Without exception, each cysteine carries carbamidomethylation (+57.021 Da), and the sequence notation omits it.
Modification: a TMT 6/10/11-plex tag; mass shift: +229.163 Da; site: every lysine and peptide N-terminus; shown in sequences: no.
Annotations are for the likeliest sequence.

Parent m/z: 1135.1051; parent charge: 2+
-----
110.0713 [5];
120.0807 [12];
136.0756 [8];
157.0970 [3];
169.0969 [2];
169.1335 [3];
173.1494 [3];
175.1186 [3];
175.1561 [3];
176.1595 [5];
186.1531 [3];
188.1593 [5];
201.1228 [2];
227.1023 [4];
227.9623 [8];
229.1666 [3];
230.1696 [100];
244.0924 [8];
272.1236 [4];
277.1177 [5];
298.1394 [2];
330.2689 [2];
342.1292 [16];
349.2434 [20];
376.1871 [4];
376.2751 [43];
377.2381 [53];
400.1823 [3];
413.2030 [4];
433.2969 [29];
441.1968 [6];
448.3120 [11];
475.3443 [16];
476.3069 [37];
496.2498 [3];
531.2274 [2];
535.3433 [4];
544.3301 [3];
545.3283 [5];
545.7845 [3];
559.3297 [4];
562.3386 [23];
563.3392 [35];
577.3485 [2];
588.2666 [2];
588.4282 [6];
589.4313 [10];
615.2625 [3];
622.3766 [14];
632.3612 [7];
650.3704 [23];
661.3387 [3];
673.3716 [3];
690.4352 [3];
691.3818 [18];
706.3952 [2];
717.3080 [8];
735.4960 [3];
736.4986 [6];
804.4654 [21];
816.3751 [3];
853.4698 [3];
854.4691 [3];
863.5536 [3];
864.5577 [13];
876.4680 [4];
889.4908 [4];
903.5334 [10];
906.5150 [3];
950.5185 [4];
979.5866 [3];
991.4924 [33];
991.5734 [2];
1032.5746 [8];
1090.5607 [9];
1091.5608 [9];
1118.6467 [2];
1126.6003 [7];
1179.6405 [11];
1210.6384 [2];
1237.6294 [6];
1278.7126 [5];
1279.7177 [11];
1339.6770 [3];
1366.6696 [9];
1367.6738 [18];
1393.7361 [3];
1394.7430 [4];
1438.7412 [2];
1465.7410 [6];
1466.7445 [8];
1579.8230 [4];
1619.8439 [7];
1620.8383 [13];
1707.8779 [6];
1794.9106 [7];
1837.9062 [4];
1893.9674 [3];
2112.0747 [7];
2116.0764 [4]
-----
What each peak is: 376.2751 y1 +K; 433.2969 y2 +G; 562.3386 y3 +E; 691.3818 y4 +E; 804.4654 y5 +I; 903.5334 y6 +V; 1032.5746 y7 +E; 1179.6405 y8 +F; 1278.7126 y9 +V; 1393.7361 y10 +D; 1619.8439 y12 +PE; 377.2381 b1 +F; 476.3069 b2 +V; 563.3392 b3 +S; 650.3704 b4 +S; 876.4680 b6 +PE; 991.4924 b7 +D; 1090.5607 b8 +V; 1237.6294 b9 +F; 1366.6696 b10 +E; 1465.7410 b11 +V; 1707.8779 b13 +IE; 544.3301 y3-H2O; 673.3716 y4-H2O; 545.3283 b3-H2O; 632.3612 b4-H2O; 349.2434 a1; 448.3120 a2; 535.3433 a3; 622.3766 a4; 227.1023 PE internal; 272.1236 SSP internal; 277.1177 FE internal; 342.1292 PED internal; 376.1871 VFE internal; 441.1968 PEDV internal; 588.2666 PEDVF internal; 717.3080 PEDVFE internal; 120.0807 F immonium; 230.1696 intact tag; 1091.5608 b8 M+1; 1394.7430 y10 M+1; 1466.7445 b11 M+1; 1620.8383 y12 M+1
Plausible peptides:
1. FVSSPEDVFEVIEEGK [99%]
Modifications: only the fixed ones; Formula: C98[13C]8H163N19[15N]2O33; Monoisotopic mass: 2268.1931 Da; Intensity explained: 72%; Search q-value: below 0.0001; Neutral mass: 2268.196 Da; Order not shown by the fragments: P5-E6

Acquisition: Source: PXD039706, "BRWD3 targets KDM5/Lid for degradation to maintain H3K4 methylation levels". The sample was obtained from Drosophila melanogaster. The study asks how the Cul4-DDB1 substrate receptor BRWD3 controls H3K4 methylation in Drosophila. Anti-HA immunoprecipitates from embryos expressing BRWD3-HA and from Oregon-R control embryos (three biological replicates each) were TMT-labelled, pooled and analysed together to find BRWD3 interactors. The sample was digested using trypsin. Spectra from Orbitrap Fusion, fragmentation method HCD.